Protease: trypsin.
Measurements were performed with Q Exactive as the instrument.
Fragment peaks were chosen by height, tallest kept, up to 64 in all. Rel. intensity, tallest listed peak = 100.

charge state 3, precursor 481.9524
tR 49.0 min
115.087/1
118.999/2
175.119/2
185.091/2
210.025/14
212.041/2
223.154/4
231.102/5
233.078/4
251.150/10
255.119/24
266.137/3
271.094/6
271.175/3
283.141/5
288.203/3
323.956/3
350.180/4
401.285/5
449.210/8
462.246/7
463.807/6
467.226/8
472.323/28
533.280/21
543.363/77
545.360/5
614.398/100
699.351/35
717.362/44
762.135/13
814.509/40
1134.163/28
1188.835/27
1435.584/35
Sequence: HIPNAPSLAAALLR [55%]; else HIPNAPSLAAALIR [40%]
Mass alone cannot separate the I and L versions.
Fragment matches for the leading candidate:
ion	m/z
y1	175.12
int. PS	185.09
a2	223.15
b2	251.15
y2-NH3	271.18
int. PNA	283.14
y2	288.20
b7-H2O++	350.18
y3	401.29
b4	462.25
int. PNAPS	467.23
y4	472.32
b5	533.28
y5	543.36
y6	614.40
b7-H2O	699.35
b7	717.36
y8	814.51